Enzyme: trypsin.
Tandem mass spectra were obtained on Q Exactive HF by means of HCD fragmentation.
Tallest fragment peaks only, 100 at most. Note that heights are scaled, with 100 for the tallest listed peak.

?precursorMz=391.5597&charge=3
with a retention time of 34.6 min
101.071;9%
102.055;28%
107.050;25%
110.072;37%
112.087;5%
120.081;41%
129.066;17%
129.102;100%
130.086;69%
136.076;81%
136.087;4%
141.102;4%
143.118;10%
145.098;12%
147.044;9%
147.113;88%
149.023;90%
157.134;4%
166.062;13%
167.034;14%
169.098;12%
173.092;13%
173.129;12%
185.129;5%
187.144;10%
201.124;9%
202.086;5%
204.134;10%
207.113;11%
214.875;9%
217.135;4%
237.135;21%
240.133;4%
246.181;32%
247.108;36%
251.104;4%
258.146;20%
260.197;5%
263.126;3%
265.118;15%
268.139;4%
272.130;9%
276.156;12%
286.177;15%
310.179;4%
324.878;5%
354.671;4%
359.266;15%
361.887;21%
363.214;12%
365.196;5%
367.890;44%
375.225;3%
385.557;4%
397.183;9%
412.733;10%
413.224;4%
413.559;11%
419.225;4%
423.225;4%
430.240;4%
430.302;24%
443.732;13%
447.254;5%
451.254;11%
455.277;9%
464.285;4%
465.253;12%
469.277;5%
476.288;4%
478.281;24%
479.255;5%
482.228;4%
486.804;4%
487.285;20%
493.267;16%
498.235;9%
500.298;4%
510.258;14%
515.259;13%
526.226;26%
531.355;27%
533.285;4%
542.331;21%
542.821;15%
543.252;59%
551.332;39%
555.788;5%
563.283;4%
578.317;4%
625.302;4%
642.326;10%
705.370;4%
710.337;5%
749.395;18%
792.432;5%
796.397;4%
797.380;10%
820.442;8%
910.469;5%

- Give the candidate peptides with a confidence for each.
  QREEVTAIVK, confident, 99%

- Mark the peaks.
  {"a1": 101.071, "immonium E": 102.055, "immonium R-NH3": 112.087, "y1-H2O": 129.102, "y1-NH3": 130.086, "y1": 147.113, "y2": 246.181, "b4-H2O 2+": 263.126, "b2-NH3": 268.139, "b4 2+": 272.130, "internal TAI": 286.177, "y3": 359.266, "p-H2O 3+": 385.557, "b3-NH3": 397.183, "y4": 430.302, "a4": 515.259, "b4-NH3": 526.226, "y5": 531.355, "b4": 543.252, "b5-NH3": 625.302, "b5": 642.326, "b7-H2O": 796.397, "b7-NH3": 797.380, "b8-NH3": 910.469}

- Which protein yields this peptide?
  Arf-GAP with Rho-GAP domain, ANK repeat and PH domain-containing protein 1 (Arap1, Q4LDD4), residues 1151 to 1160.

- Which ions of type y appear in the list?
  y1, y2, y3, y4 and y5.